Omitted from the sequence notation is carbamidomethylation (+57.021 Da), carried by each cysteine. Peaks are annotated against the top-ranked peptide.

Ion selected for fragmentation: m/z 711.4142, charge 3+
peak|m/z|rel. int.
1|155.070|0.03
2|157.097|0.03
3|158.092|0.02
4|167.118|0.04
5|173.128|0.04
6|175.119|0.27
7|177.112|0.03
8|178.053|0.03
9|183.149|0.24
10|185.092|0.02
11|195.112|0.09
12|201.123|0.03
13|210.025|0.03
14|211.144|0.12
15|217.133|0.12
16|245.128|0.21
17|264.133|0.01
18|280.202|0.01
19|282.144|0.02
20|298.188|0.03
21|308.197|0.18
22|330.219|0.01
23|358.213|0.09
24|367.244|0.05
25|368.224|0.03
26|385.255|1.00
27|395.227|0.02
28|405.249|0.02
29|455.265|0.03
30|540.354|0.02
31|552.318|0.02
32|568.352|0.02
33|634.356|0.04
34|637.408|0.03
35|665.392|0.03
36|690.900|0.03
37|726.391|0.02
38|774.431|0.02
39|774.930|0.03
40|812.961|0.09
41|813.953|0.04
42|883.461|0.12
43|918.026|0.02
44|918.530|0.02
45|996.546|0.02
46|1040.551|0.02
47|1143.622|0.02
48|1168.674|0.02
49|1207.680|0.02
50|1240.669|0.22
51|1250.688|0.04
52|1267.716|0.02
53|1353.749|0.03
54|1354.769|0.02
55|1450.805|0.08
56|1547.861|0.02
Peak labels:
m/z 157.097: internal-SP-CO
m/z 158.092: y1-NH3
m/z 167.118: internal-PP-CO
m/z 173.128: a2
m/z 175.119: y1
m/z 183.149: internal-PL-CO
m/z 185.092: internal-SP
m/z 195.112: internal-PP
m/z 201.123: b2
m/z 211.144: internal-PL
m/z 217.133: internal-PF-CO
m/z 245.128: internal-PF
m/z 264.133: internal-SPP-H2O
m/z 282.144: internal-SPP
m/z 308.197: internal-PPL
m/z 358.213: internal-LPF
m/z 367.244: y3-H2O
m/z 368.224: y3-NH3
m/z 385.255: y3
m/z 395.227: b4
m/z 405.249: internal-PPLP
m/z 455.265: internal-PLPF
m/z 552.318: internal-PPLPF
m/z 568.352: internal-PLPFL
m/z 634.356: y12++
m/z 690.900: y13++
m/z 726.391: y6-NH3
m/z 812.961: y15++
m/z 918.026: y17++
m/z 918.530: y17++ M+1
m/z 1040.551: y10-NH3
m/z 1250.688: y12-NH3
m/z 1267.716: y12
Sequence: ISPPLPFLPLGSGISRDPLR
Posterior probability: 0.90
Other candidates: none found
PTMs: none
Monoisotopic mass: 2131.2154 Da
Share of listed intensity explained: 77%
Backbone bonds with an ion: 8 of 19
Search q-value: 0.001
Species: Xenopus laevis
Measured neutral mass: 2131.221 Da

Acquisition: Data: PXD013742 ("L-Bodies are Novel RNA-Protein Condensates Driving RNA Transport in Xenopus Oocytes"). The sample derives from Xenopus laevis. Conditions of this sample: material: oocyte lysate, cross-linked, size-exclusion void-volume fractions; time: stage II oocyte. Digestion enzyme: trypsin. Note that the instrument was Q Exactive.